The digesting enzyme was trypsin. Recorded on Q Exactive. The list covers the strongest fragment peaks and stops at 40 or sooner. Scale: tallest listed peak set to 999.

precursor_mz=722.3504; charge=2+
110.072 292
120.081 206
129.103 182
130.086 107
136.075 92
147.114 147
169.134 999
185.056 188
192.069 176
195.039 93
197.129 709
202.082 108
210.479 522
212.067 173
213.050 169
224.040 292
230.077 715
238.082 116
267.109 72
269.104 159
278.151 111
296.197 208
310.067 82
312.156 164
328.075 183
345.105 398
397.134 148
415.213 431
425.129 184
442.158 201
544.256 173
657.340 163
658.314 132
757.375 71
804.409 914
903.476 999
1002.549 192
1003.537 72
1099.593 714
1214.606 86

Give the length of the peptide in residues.
Peptide length = 12 residues.

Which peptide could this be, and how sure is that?
DNDPVVFLEHMK [almost certain, 99%]

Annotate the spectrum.
147.11 = y1; 278.15 = y2; 415.21 = y3; 544.26 = y4; 657.34 = y5; 804.41 = y6; 903.48 = y7; 1002.55 = y8; 1099.59 = y9; 230.08 = b2; 345.11 = b3; 442.16 = b4; 129.10 = y1-H2O; 130.09 = y1-NH3; 212.07 = b2-H2O; 213.05 = b2-NH3; 328.08 = b3-NH3; 425.13 = b4-NH3; 202.08 = a2; 169.13 = int. PV-CO; 197.13 = int. PV; 267.11 = int. EH; 296.20 = int. PVV; 312.16 = int. DPV; 110.07 = immonium H; 120.08 = immonium F

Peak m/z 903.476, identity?
Identity of m/z 903.476: y7 - the last 7 residues (VFLEHMK), charge 1+.